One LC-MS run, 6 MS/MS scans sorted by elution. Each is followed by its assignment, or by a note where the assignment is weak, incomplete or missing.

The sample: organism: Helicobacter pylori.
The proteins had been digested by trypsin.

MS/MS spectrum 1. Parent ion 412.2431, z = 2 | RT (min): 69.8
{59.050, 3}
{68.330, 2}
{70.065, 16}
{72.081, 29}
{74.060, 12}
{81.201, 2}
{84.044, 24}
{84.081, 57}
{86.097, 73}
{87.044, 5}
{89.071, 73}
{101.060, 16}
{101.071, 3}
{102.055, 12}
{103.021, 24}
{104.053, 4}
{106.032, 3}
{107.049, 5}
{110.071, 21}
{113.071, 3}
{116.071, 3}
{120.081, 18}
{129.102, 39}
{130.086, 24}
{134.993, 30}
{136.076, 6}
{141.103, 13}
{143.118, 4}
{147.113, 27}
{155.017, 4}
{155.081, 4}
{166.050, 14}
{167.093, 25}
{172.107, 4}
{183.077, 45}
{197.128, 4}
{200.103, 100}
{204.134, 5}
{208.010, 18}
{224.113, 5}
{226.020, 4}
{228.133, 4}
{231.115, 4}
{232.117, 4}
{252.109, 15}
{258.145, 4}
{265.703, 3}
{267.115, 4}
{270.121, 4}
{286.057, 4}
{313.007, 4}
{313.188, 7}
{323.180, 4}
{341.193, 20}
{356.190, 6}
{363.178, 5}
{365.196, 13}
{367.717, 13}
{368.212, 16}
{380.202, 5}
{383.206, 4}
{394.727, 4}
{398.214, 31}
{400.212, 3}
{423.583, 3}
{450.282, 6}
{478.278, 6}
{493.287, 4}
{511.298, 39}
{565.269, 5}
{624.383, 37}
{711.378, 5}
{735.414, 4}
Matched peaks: 84.044: imm Q-NH3; 84.081: imm K-NH3; 86.097: imm L/I; 101.071: imm Q; 110.071: imm H; 129.102: y1-H2O; 130.086: y1-NH3; 147.113: y1; 172.107: a2; 183.077: b2-NH3; 200.103: b2; 224.113: internal GH[Carbamidomethyl]-CO; 252.109: internal GH[Carbamidomethyl]; 313.188: b3; 323.180: y2-H2O; 341.193: y2; 365.196: internal LGH[Carbamidomethyl]; 368.212: y6-NH3^2; 380.202: y3-H2O; 398.214: y3; 478.278: internal ILGH[Carbamidomethyl]; 493.287: y4-H2O; 511.298: y4; 624.383: y5; 735.414: y6-NH3
Proposed sequence: AQILGH[Carbamidomethyl]K
Conf.: 75%
Measured neutral mass: 822.472 Da

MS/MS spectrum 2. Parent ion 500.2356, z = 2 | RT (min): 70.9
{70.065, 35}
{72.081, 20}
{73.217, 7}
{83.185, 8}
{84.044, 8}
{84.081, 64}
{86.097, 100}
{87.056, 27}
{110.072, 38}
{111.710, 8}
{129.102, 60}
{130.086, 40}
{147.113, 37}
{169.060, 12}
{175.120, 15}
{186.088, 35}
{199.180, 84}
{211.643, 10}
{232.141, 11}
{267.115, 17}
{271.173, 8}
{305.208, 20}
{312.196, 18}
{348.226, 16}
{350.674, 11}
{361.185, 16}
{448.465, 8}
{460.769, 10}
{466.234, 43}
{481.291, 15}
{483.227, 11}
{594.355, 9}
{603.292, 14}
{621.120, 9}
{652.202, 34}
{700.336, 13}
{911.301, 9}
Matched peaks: 70.065: imm P; 84.081: imm K-NH3; 87.056: imm N; 110.072: imm H; 129.102: y1-H2O; 130.086: y1-NH3; 147.113: y1; 169.060: b2-NH3; 186.088: b2; 350.674: y5^2; 466.234: y3; 603.292: y4; 700.336: y5
Proposed sequence: ANNPHFD[Carbamidomethyl]K
Conf.: 60%
Competing matches: ANNPH[Carbamidomethyl]FDK (prob. 15%)
Measured neutral mass: 998.457 Da

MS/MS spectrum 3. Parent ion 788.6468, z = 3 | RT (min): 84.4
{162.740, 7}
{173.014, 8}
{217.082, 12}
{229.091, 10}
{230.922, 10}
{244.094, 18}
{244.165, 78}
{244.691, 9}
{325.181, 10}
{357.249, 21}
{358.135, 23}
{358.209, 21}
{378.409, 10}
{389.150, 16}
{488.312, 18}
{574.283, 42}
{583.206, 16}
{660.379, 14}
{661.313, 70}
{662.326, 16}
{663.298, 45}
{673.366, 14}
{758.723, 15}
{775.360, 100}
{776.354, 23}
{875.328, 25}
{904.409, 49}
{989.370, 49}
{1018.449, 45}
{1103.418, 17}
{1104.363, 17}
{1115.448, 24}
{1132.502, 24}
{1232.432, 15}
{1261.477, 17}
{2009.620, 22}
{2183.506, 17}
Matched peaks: 217.082: b2; 244.094: internal EN; 244.165: y2; 358.135: internal ENN; 358.209: y3; 574.283: y5; 583.206: b5; 661.313: y6; 775.360: y7; 875.328: b7; 904.409: y8; 989.370: b8; 1018.449: y9; 1103.418: b9; 1115.448: y10-NH3; 1132.502: y10; 1232.432: b10
Proposed sequence: TDN[Deamidated]NHYENNENNENSSENPK
Conf.: 50%
Competing matches: TDNN[Deamidated]HYENNENNENSSENPK (prob. 45%)
From protein: Ribonuclease J (rnj, A0A7K1P1Y9); Measured neutral mass: 2362.919 Da

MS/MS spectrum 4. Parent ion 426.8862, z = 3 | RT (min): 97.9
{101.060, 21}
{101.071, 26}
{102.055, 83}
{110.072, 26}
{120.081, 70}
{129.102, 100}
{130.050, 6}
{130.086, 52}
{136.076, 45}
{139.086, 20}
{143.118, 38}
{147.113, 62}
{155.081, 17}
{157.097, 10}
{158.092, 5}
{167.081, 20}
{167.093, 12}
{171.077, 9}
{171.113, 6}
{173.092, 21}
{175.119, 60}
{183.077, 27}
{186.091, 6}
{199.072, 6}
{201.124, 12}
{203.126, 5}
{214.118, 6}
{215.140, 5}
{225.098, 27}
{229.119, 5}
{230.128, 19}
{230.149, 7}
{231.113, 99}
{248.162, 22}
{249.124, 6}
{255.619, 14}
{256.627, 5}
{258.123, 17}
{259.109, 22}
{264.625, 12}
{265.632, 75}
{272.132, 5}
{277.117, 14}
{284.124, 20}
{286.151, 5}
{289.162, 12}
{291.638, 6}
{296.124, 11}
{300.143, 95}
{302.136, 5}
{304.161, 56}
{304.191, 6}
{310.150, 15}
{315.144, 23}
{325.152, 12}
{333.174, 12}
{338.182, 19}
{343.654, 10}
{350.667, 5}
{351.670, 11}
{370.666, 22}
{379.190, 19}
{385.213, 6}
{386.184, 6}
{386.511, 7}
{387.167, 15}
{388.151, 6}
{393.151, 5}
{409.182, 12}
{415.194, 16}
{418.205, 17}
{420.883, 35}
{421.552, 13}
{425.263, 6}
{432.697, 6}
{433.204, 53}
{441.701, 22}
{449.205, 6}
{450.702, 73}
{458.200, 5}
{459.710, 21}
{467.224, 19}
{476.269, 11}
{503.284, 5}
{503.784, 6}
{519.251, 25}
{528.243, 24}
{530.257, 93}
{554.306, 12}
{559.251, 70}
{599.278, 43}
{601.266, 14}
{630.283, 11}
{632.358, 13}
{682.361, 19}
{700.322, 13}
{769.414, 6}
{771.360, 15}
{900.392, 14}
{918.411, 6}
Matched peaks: 102.055: a1; 110.072: imm H; 129.102: y1-H2O; 130.086: y1-NH3; 147.113: y1; 199.072: b2-H2O; 230.128: y4-NH3^2; 230.149: y2-H2O; 248.162: y2; 255.619: b4^2; 315.144: b5-H2O^2; 343.654: b6-H2O^2; 385.213: y7^2; 393.151: b3-H2O; 409.182: internal HGVD; 420.883: prec-H2O^3; 450.702: b8-H2O^2; 459.710: b8^2; 476.269: y4; 632.358: y6; 769.414: y7; 900.392: b8-H2O; 918.411: b8
Proposed sequence: ESH[Carbamidomethyl]VHGVDITK
Conf.: 65%
Competing matches: E[Carbamidomethyl]SHVHGVDITK (prob. 5%)
Measured neutral mass: 1277.637 Da

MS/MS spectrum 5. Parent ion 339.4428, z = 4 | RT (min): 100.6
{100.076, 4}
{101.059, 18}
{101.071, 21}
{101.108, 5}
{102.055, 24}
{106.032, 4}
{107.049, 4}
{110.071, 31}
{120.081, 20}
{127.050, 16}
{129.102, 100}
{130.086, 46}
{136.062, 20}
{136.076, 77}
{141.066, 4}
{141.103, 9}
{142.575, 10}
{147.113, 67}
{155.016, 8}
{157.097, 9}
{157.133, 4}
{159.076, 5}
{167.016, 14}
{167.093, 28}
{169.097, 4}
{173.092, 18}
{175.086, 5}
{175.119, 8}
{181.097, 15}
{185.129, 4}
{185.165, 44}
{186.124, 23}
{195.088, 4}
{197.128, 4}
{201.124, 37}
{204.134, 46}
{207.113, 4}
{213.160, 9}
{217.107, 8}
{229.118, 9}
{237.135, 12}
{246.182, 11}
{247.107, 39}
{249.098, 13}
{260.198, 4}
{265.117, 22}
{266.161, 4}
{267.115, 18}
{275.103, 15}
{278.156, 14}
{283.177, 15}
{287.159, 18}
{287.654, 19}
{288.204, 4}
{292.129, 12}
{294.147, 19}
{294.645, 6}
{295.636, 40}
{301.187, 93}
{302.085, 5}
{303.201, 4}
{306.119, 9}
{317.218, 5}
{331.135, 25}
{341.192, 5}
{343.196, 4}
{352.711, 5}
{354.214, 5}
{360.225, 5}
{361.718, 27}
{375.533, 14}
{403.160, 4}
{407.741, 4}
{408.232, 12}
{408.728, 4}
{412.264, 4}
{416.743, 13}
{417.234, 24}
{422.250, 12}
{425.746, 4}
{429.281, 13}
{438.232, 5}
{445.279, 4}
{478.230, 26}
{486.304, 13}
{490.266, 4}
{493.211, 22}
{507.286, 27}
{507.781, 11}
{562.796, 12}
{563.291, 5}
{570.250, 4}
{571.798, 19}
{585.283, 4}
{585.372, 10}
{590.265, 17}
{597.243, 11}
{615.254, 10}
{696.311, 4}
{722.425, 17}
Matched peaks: 101.071: imm Q; 101.108: imm K; 102.055: imm E; 110.071: imm H; 129.102: y1-H2O; 130.086: y1-NH3; 136.076: imm Y; 147.113: y1; 185.165: a2; 186.124: y2-H2O; 204.134: y2; 213.160: b2; 283.177: y3-H2O; 301.187: y3; 361.718: y6^2; 417.234: y7-NH3^2; 422.250: internal HVK[Carbamidomethyl]; 425.746: y7^2; 486.304: y4; 562.796: y9-H2O^2; 563.291: y9-NH3^2; 571.798: y9^2; 585.372: y5; 722.425: y6
Proposed sequence: IVEYQHVK[Carbamidomethyl]PGK
Conf.: 65%
Competing matches: IVEYQH[Carbamidomethyl]VKPGK (prob. 5%)
Measured neutral mass: 1353.742 Da

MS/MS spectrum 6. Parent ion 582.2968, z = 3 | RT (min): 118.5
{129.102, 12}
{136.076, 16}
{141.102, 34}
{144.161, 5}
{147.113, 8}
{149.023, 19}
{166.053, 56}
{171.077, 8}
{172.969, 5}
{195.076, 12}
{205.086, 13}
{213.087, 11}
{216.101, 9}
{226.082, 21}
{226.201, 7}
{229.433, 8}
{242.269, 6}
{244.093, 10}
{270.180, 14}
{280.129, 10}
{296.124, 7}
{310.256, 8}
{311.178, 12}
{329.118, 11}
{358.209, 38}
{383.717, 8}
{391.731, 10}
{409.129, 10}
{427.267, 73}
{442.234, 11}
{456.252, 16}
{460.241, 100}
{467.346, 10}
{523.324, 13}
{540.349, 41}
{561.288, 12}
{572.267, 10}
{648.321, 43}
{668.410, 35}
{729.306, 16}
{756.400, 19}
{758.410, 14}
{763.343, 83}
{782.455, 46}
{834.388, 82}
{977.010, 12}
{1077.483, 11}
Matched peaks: 129.102: y1-H2O; 147.113: y1; 226.082: internal NE-H2O; 244.093: internal NE; 391.731: b6^2; 427.267: b3; 442.234: y4-H2O; 456.252: b7^2; 460.241: y4; 523.324: b4-NH3; 540.349: b4; 561.288: y5; 648.321: y6; 668.410: b5; 763.343: y7; 782.455: b6; 834.388: y8; 1077.483: y10
Proposed sequence: [Carbamidomethyl]-KQILQNEADSTPSEK
Conf.: 70%
Measured neutral mass: 1743.869 Da